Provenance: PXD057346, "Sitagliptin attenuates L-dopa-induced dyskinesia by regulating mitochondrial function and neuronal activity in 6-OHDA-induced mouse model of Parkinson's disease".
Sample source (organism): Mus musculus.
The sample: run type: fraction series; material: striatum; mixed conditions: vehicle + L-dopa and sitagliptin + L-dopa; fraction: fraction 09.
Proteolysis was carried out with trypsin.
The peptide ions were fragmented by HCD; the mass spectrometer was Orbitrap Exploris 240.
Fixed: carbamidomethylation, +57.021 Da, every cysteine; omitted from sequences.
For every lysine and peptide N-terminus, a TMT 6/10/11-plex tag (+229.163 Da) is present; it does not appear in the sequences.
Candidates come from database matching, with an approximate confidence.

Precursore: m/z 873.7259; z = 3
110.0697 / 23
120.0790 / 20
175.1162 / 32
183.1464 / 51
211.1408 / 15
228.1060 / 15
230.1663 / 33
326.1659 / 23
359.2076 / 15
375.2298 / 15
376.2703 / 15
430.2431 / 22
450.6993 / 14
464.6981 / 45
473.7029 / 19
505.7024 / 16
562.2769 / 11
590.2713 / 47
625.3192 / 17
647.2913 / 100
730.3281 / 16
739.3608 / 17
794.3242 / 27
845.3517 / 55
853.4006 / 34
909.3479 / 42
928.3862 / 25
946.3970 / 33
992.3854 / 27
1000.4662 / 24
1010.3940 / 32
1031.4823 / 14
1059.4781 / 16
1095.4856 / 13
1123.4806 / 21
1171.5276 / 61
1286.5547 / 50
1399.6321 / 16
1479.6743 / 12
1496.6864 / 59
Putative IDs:
1. EACGM(ox)DTLPLN(deam)GNFNNSYSLR: near certain, 99%
Theoretical neutral mass: 2618.1944 Da; Mass error: -14.7 ppm; Bond coverage: 17 of 20; From protein: Adhesion G protein-coupled receptor L1 (Adgrl1, Q80TR1); Residues: 1229-1249; Observed mass: 2618.156 Da
Explained peaks:
y1 +R	175.1162
y3 +SL	375.2298
y5 +SY	625.3192
y6 +N	739.3608
y7 +N	853.4006
y8 +F	1000.4662
y10 +GN	1171.5276
y11 +N(deam)	1286.5547
y12 +L	1399.6321
y13 +P	1496.6864
b1 +E	359.2076
b2 +A	430.2431
b3 +C	590.2713
b4 +G	647.2913
b5 +M(ox)	794.3242
b6 +D	909.3479
b7 +T	1010.3940
b8 +L	1123.4806
y13-17	1479.6743
b5-64	730.3281
b6-64	845.3517
b7-64	946.3970
b7-18	992.3854
b8-64	1059.4781
a3	562.2769
a8	1095.4856
int(LP-28)	183.1464
int(LP)	211.1408
int(PLN(deam))	326.1659
Imm-F	120.0790
cleaved tag	230.1663